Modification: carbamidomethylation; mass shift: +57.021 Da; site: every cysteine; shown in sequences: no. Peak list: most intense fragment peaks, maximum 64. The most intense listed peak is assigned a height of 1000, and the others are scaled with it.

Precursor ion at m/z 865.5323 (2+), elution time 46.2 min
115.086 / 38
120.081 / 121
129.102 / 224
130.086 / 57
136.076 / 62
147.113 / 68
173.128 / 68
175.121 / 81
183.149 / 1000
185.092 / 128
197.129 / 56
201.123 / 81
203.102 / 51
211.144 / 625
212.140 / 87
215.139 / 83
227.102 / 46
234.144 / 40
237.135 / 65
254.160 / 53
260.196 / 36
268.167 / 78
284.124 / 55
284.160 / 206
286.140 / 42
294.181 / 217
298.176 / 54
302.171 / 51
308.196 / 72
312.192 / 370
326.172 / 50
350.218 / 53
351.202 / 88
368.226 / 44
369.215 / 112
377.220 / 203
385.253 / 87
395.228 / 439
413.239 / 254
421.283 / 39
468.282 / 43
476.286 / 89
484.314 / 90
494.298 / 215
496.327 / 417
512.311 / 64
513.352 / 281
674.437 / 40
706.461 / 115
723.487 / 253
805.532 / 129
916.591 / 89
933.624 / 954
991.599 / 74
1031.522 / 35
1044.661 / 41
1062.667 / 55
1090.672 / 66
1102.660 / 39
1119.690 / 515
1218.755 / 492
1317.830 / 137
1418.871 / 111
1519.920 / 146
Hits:
1. PITTVVGEPLPIPRIK, probability 0.99
Modifications: none
Formula: C81H140N20O21
Precursor error: -0.1 ppm
Cleavages seen: 11 of 15
Neutral mass: 1729.050 Da
Order taken from the database: P1-I2, P9-L10, P11-I12, P13-R14
Labelled peaks: y1-H2O (129.10); y1-NH3 (130.09); y1 (147.11); TV-CO internal (173.13); a2 (183.15); TT-H2O internal (185.09); IT-H2O internal (197.13); TV internal (201.12); TT internal (203.10); b2 (211.14); IT internal (215.14); EP internal (227.10); PR internal (254.16); y2 (260.20); GEP internal (284.12); TTV-H2O internal (284.16); VGE internal (286.14); b3-H2O (294.18); TTV internal (302.17); PLP internal (308.20); b3 (312.19); b4-H2O (395.23); b4 (413.24); PLPI internal (421.28); a5 (484.31); b5-H2O (494.30); y4-NH3 (496.33); b5 (512.31); y4 (513.35); PLPIPR internal (674.44); y6-NH3 (706.46); y6 (723.49); y8-NH3 (916.59); y8 (933.62); y9-H2O (1044.66); y9 (1062.67); y10-NH3 (1102.66); y10 (1119.69); y11 (1218.76); y12 (1317.83); y13 (1418.87); y14 (1519.92)

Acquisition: The sample: run type: standard. MS/MS fragmentation: HCD. Source: synthetic peptides.